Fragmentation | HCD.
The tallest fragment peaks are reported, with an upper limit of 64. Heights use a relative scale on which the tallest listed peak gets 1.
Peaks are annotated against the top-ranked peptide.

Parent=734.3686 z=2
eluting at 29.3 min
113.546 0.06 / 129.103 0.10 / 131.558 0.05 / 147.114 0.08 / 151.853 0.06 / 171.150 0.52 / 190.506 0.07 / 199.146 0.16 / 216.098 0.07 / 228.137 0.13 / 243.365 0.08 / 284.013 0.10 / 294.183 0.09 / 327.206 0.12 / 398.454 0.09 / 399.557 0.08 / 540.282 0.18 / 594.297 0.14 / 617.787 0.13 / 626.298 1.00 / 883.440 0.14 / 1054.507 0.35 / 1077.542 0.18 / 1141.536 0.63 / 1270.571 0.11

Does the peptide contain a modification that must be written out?
Yes. Mods: oxidation on M10.

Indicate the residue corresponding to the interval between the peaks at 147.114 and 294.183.
The interval measures 147.069 and matches phenylalanine (F), residue mass 147.068.

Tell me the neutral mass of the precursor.
First m/z − 1.00728, then × 2: 1466.723 Da.

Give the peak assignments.
147.114: y1 +K, 294.183: y2 +F, 540.282: y4 +M[+15.9949]V, 883.440: y7 +TNQ, 1054.507: y9 +GN, 1141.536: y10 +S, 199.146: b2 +VV, 327.206: b3 +Q, 129.103: y1-H2O, 1077.542: y10-CH4SO, 626.298: y11-H2O²⁺, 171.150: a2, 216.098: internal QS, 228.137: internal VQ

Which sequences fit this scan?
VVQSGNTNQM[+15.9949]VFK
Chance of being right: 99%
Competing matches: -

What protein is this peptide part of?
Oxaloacetate tautomerase FAHD2A, mitochondrial (FAHD2A, Q96GK7), residues 243 to 255.

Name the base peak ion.
The annotation at m/z 626.298 is y11-H2O²⁺, which stands for the last 11 residues (QSGNTNQMVFK), charge 2+ after loss of water.

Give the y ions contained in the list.
y1, y2, y4, y7, y9 and y10.